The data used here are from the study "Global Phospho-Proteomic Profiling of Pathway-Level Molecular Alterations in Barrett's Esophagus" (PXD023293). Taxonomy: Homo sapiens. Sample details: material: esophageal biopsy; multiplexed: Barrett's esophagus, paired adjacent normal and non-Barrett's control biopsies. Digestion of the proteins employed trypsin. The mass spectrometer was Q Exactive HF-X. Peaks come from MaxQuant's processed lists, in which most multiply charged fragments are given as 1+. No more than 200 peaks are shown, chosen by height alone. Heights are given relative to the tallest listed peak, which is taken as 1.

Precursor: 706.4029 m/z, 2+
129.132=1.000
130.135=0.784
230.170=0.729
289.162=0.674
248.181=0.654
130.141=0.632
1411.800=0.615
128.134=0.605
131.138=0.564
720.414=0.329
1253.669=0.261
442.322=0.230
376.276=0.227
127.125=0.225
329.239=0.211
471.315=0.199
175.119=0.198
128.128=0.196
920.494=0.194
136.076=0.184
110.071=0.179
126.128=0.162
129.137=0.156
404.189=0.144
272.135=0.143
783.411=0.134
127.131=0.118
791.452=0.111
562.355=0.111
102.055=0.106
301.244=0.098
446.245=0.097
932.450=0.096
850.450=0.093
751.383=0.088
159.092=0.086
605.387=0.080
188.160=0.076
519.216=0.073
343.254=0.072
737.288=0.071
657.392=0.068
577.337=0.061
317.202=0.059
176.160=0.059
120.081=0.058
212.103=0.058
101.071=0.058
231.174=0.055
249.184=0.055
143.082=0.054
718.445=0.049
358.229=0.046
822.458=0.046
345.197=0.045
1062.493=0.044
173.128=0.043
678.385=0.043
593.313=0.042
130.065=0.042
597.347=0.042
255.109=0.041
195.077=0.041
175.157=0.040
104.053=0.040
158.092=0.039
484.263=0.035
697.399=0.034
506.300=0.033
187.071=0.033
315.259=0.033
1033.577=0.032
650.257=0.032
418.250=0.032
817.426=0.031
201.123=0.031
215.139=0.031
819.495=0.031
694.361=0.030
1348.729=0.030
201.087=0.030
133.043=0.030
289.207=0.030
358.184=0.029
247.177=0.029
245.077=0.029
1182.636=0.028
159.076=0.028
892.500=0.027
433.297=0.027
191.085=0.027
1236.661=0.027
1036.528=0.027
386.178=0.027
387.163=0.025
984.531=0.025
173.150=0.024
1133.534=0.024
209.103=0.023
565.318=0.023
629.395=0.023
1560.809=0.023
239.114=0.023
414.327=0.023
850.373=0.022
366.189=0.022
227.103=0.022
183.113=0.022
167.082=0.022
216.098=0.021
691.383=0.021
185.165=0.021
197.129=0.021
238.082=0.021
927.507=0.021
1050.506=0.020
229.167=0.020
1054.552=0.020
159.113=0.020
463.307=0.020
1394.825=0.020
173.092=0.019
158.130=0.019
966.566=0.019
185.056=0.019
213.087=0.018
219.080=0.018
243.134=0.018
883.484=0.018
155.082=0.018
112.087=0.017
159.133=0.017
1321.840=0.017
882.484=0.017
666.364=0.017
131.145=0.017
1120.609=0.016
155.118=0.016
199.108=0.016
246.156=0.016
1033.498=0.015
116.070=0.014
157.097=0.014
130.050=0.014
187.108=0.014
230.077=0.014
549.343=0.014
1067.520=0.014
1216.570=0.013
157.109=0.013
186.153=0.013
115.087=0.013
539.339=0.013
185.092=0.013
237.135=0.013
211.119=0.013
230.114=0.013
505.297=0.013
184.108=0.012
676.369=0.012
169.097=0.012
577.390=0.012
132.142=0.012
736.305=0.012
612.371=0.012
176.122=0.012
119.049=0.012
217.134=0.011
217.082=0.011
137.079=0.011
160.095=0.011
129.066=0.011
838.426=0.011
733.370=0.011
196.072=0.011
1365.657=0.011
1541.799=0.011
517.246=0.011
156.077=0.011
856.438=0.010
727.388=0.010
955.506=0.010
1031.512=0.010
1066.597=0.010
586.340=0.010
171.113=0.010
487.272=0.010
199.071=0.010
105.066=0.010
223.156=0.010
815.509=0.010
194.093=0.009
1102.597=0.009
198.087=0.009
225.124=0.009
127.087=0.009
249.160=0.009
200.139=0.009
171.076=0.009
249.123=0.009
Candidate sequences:
#1 (+229.16)-SEFTGVWK(+229.16) (likely)
Precursor neutral mass: 1410.791 Da
Fragment annotation: y1 (376.276), y2 (562.355), y4 (718.445), y5 (819.495), y6 (966.566), b1 (317.202), b2 (446.245), b3 (593.313), b4 (694.361), b5 (751.383), b6 (850.450), b7 (1036.528), b5-H2O (733.370), a1 (289.207), a2 (418.250), a3 (565.318), a4 (666.364), a6 (822.458), p-H2O++ (697.399), p (1411.800), immonium E (102.055), immonium F (120.081), immonium W (159.092), cleaved tag (230.170), reporter ion (126.128), reporter ion (127.125), reporter ion (127.131), reporter ion (128.128), reporter ion (128.134), reporter ion (129.132), reporter ion (129.137), reporter ion (130.135), reporter ion (130.141), reporter ion (131.138), reporter ion (131.145), reporter ion 13C (132.142), immonium W 13C (160.095), cleaved tag 13C (231.174)